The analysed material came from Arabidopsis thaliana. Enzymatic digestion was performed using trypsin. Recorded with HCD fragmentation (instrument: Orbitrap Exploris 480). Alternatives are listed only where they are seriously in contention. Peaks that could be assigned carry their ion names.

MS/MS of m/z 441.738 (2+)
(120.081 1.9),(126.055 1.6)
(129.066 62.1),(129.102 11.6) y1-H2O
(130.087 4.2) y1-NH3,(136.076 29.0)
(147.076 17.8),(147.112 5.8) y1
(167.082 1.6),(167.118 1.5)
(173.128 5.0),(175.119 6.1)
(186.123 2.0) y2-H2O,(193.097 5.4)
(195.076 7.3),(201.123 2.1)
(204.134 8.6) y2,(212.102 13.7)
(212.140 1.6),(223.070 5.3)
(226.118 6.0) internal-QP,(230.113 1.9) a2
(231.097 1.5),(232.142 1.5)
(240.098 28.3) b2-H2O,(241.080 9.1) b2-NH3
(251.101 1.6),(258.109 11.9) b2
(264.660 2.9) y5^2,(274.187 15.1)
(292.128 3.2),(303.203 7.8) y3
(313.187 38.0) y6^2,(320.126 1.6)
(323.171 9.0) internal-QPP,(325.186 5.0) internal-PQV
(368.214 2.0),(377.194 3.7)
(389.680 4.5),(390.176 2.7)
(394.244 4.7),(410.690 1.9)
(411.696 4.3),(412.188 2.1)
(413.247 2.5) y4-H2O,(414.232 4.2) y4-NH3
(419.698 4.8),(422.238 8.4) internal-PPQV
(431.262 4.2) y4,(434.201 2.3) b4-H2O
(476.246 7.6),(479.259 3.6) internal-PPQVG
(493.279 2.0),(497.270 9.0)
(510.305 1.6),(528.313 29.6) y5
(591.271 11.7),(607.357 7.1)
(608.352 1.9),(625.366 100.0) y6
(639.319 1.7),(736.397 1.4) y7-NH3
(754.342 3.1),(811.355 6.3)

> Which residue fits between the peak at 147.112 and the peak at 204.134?
The residue mass of glycine (G) is 57.021, which matches the gap of 57.022.

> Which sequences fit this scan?
EQPPQVGK, almost certain